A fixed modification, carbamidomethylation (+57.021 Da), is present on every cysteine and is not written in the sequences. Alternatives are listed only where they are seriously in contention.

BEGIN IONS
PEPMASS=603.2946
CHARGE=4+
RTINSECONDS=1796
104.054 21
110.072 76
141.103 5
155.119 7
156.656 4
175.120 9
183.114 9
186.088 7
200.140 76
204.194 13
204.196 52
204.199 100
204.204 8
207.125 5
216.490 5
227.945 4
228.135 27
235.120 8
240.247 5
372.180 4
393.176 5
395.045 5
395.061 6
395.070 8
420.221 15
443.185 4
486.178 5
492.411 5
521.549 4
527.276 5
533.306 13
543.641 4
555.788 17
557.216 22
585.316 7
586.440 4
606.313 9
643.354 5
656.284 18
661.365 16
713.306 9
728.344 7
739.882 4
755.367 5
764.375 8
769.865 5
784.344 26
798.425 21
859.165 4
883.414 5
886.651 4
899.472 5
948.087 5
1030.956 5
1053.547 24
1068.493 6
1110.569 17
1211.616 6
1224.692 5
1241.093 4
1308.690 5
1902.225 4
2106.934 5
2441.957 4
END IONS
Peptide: NISM(ox)HNAVGGAMTGPGTHQLSSAR
Reliability: 99%
Formula: C97H160N34O34S2; Protein's organism: Homo sapiens
Fragment matches: {"imm(M)": 104.054, "imm(H)": 110.072, "y1": 175.120, "internal-NA": 186.088, "a2": 200.140, "b2": 228.135, "y4": 420.221, "internal-SM(ox)HN": 486.178, "y10^2": 527.276, "y5": 533.306, "y11^2": 555.788, "y12^2": 606.313, "y6-H2O": 643.354, "y6": 661.365, "b6": 713.306, "y22^3": 728.344, "y16-H2O^2": 755.367, "y16^2": 764.375, "b7": 784.344, "y7": 798.425, "b8": 883.414, "y8": 899.472, "y10": 1053.547, "b11": 1068.493, "y11": 1110.569, "y12": 1211.616}

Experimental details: Sampled organism(s): Homo sapiens. Sample details: strain: U2OS; material: cells; method: Q Exactive HF; fraction: F3. Enzymatic digestion was performed using trypsin. Fragmentation type: HCD.